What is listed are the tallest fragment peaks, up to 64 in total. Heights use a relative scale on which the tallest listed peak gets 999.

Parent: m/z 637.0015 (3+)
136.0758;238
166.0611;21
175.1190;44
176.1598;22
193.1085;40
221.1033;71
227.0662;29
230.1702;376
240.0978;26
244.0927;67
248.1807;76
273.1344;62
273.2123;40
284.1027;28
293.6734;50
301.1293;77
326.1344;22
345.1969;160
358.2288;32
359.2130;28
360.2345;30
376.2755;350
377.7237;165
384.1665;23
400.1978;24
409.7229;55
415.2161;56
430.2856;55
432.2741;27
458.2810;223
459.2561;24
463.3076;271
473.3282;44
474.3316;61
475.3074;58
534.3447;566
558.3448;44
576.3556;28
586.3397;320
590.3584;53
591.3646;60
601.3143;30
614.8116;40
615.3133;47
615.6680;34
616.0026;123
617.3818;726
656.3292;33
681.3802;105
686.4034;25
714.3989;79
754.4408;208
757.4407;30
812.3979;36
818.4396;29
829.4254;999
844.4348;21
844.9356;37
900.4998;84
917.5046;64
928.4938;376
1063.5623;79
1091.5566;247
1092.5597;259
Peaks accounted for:
* 376.28 = y1 +K[TMT6plex]
* 463.31 = y2 +S
* 534.34 = y3 +A
* 681.38 = y4 +M[Oxidation]
* 818.44 = y5 +H
* 409.72 = y5 2+
* 345.20 = b1 +[TMT6plex]-D
* 458.28 = b2 +L
* 586.34 = b3 +Q
* 714.40 = b4 +Q
* 829.43 = b5 +D
* 928.49 = b6 +V
* 1091.56 = b7 +Y
* 614.81 = b8 2+ +H
* 617.38 = y4-CH4SO
* 754.44 = y5-CH4SO
* 377.72 = y5-CH4SO 2+
* 917.50 = y6-CH4SO
* 812.40 = b5-NH3
* 430.29 = a2
* 558.34 = a3
* 686.40 = a4
* 900.50 = a6
* 1063.56 = a7
* 615.67 = parent-CH4SO 3+
* 244.09 = int QD
* 273.13 = int YH-CO
* 301.13 = int YH
* 400.20 = int VYH
* 136.08 = Imm-Y
* 230.17 = cleaved tag
* 615.31 = b8 2+ 13C
* 1092.56 = b7 13C
Matches: {"[TMT6plex]-DLQQDVYHM[Oxidation]ASK[TMT6plex]": 0.99}
Elemental formula: C77[13C]8H135N19[15N]2O26S
Mass error: +0.5 ppm
Share of listed intensity explained: 84%
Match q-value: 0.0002
Observed mass: 1907.983 Da
Stretches of unproven order: none

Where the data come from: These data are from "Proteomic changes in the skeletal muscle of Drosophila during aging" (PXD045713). Species sampled: Drosophila melanogaster. Sample details: run type: fraction series; strain: w1118; material: thorax (skeletal muscle), male; mixed conditions: age 1 week and 8 weeks; fraction: 15. Enzymatic digestion was performed using trypsin. These are HCD spectra acquired on Orbitrap Fusion.